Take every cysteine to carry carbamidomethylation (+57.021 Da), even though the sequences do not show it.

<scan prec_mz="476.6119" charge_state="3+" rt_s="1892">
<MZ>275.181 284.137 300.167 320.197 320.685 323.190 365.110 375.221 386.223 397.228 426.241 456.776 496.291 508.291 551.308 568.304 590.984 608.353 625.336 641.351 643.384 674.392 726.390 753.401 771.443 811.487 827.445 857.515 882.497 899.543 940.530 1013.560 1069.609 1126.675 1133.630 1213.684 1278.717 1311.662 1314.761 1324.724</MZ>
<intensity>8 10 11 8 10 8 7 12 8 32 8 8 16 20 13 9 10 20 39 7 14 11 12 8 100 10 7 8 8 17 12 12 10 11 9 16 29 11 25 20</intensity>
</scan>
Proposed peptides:
- LTSINKPWLVEK (confidence 0.99)
Monoisotopic mass: 1426.8184 Da; Precursor error: -3.2 ppm; Intensity explained: 56%; Cleavages seen: 10 of 11; Protein's organism: Flavobacterium johnsoniae; Order not shown by the fragments: V10-E11
Annotated peaks:
y6: 771.44
PWLVE internal: 625.34
PWL internal: 397.23
y11: 1314.76
y7: 899.54
y10: 1213.68
PWLV internal: 496.29
y8: 1013.56
b8: 940.53
y3: 375.22
y5: 674.39
y9: 1126.68
b6-17(2+): 320.69
b6-18(2+): 320.20
y7-17: 882.50
y6(2+): 386.22
b11(2+): 641.35

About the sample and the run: Species sampled: Flavobacterium johnsoniae. Digestion protease: trypsin. Acquisition was done on timsTOF Pro.